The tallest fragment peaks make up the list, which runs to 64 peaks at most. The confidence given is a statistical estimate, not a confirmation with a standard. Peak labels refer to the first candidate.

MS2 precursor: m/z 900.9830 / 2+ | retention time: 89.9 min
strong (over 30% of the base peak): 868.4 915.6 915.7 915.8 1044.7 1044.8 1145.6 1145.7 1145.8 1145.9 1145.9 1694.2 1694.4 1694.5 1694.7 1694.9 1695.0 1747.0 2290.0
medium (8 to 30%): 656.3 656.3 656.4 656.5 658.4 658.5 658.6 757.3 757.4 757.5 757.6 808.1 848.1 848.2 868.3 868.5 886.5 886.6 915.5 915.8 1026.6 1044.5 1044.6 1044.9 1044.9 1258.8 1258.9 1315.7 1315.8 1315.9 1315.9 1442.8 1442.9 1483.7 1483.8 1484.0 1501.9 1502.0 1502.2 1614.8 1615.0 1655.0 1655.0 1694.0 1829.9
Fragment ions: 1145.8 y11 | 915.7 y9 | 1044.8 y10 | 868.4 b9-H2O | 1315.9 y13 | 1615.0 y16 | 1502.0 y15 | 656.4 b7 | 658.5 y6 | 757.4 b8 | 1483.8 y15-H2O | 886.5 b9 | 1258.8 y12 | 808.1 y16^2+ | 1655.0 b17 | 1442.9 b15 | 1026.6 b11-H2O
Sequence: ADIGEGLTEGTVAEVLVK
Estimated confidence: firm
Mods: none
Cleavages seen: 10 of 17
Order taken from the database: A1-D2, G4-E5, G10-V12, A13-V15, L16-V17

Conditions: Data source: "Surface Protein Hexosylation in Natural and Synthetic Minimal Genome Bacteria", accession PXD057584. Species listed for the study: Mycoplasmoides genitalium G37 and Mycoplasma mycoides subsp. capri str. GM12. Recorded for this sample: strain: JCVI-Syn3A; material: membrane-enriched cell fraction; genotype: synthetic minimal genome; medium: SP4 medium with 3 mg/mL maltose; time: stationary phase; extract: trypsin/Lys-C digest, C18 cleanup. Protease used: trypsin. Instrument used: LTQ Orbitrap Velos Pro. Fragment masses are of low resolution, good to about 0.5 m/z.